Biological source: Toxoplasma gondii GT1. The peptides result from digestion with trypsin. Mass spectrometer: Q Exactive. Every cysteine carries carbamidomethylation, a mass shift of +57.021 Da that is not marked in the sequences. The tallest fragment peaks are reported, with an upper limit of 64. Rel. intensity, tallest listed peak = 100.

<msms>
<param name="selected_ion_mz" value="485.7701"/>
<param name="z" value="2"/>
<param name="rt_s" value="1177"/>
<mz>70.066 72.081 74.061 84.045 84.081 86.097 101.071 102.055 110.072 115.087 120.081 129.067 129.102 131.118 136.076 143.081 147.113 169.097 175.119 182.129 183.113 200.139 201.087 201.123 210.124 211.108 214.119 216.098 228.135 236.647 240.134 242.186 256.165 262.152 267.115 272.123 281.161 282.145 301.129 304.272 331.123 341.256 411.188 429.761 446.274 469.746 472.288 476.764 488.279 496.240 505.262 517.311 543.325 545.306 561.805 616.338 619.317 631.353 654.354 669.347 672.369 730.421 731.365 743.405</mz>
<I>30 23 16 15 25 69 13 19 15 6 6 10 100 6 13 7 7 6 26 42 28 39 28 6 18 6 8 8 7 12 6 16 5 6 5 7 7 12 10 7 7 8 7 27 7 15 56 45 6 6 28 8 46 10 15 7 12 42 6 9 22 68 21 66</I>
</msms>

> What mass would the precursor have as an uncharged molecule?
969.526 Da, found by subtracting 1.00728 from the m/z and multiplying the difference by 2.

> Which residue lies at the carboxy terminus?
Arginine (R).

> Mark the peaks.
175.12  y1 +R
262.15  y2 +S
472.29  y4 +PI
236.65  y4++
543.33  y5 +A
672.37  y6 +E
743.41  y7 +A
228.14  b2 +QV
654.35  y6-H2O
210.12  b2-H2O
211.11  b2-NH3
281.16  b3-H2O
282.15  b3-NH3
411.19  b4-NH3
101.07  a1
200.14  a2
476.76  precursor-H2O++
169.10  int(AP)
183.11  int(IS-H2O)
201.09  int(AE)
201.12  int(IS)
272.12  int(AEA)
70.07  imm P
72.08  imm V
84.05  imm E-H2O
86.10  imm L/I
102.06  imm E

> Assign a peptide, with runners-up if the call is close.
* QVAEAPISR [0.99]
Apparently also in the isolation window: LKVNASLAR, charge 2, m/z 486.30; its peaks: b2 242.19, b3 341.26, y4 446.27, y5 517.31, y6 631.35, y7 730.42